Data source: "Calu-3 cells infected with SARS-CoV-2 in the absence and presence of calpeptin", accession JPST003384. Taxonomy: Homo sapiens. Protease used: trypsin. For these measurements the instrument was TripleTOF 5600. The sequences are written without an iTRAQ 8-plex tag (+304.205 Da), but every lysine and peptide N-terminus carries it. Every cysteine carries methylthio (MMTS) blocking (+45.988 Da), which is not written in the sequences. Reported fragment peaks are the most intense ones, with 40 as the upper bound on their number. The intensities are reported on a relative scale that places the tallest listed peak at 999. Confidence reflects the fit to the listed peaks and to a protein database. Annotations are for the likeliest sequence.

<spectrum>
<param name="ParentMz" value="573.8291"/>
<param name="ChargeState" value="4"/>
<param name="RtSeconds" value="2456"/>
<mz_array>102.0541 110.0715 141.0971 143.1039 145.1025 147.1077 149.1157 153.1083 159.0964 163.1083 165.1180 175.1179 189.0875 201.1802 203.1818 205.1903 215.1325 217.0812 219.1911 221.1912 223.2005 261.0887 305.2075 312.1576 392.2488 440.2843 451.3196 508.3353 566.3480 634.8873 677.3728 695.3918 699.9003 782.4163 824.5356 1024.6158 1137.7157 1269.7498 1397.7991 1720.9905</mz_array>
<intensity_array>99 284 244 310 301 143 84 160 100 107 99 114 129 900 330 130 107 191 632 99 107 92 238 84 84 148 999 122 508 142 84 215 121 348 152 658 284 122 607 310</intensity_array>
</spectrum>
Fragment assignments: {"immonium E": 102.0541, "internal SE-28": 189.0875, "internal SE": 217.0812, "b1": 392.2488, "y1": 451.3196, "y2": 566.3480, "b6^2+": 634.8873, "y3-18": 677.3728, "y3": 695.3918, "y4": 782.4163, "b2": 824.5356, "b4": 1024.6158, "b5": 1137.7157, "b7": 1397.7991}
Assignment: SKAELMEISEDK, 0.99
Formula: C78[13C]21H170N23[15N]3O32S | Error: +2.7 ppm | Matched intensity: 45% | Cleavages seen: 10 of 11 | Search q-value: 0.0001 | Source protein: Lupus La protein (SSB, P05455) | Location: 75-86 | Order not fixed by the main ion series: A3-E4